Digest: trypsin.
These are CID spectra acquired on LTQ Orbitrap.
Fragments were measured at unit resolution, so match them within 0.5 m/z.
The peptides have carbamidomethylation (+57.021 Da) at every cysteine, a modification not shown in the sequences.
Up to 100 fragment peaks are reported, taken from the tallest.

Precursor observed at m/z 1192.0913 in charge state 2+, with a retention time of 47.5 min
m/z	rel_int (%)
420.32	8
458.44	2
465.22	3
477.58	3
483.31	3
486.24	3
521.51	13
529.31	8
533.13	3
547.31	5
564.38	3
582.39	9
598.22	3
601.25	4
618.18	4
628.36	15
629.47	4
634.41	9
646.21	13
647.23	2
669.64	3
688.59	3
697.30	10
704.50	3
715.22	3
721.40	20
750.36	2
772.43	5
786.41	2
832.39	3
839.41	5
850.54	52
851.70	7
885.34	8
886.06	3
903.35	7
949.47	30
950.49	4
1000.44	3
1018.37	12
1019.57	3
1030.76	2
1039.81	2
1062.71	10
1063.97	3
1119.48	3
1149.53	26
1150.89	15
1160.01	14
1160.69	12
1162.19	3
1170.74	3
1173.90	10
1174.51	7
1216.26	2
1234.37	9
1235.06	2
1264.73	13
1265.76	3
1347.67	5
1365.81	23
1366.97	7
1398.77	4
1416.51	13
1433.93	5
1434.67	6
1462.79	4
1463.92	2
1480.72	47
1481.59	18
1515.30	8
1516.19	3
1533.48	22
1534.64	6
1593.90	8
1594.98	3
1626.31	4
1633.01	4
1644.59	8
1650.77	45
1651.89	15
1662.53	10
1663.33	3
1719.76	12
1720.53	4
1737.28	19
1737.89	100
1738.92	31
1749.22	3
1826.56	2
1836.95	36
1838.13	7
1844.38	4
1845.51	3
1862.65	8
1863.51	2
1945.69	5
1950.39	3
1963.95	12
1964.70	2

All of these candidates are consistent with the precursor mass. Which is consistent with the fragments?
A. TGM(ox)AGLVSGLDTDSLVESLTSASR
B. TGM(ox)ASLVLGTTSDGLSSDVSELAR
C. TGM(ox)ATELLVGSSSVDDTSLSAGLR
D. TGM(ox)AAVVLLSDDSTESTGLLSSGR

Chosen: A (TGM(ox)AGLVSGLDTDSLVESLTSASR).

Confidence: high
Fragment annotation: 420.32: y(4), 521.51: y(5), 634.41: y(6), 721.40: y(7), 850.54: y(8), 949.47: y(9), 1062.71: y(10), 1149.53: y(11), 1264.73: y(12), 1365.81: y(13), 1480.72: y(14), 1593.90: y(15), 1650.77: y(16), 1737.89: y(17), 1836.95: y(18), 547.31: b(6), 646.21: b(7), 903.35: b(10), 1018.37: b(11), 1119.48: b(12), 1234.37: b(13), 1434.67: b(15), 1963.95: b(20), 704.50: y(7)-NH3, 832.39: y(8)-H2O, 1347.67: y(13)-H2O, 1462.79: y(14)-H2O, 1719.76: y(17)-H2O, 529.31: b(6)-H2O, 628.36: b(7)-H2O, 715.22: b(8)-H2O, 772.43: b(9)-H2O, 885.34: b(10)-H2O, 1000.44: b(11)-H2O, 1416.51: b(15)-H2O, 629.47: b(7)-H2O 13C, 647.23: b(7) 13C, 851.70: y(8) 13C, 950.49: y(9) 13C, 1019.57: b(11) 13C, 1265.76: y(12) 13C, 1366.97: y(13) 13C, 1463.92: y(14)-H2O 13C, 1481.59: y(14) 13C, 1594.98: y(15) 13C, 1651.89: y(16) 13C, 1738.92: y(17) 13C, 1838.13: y(18) 13C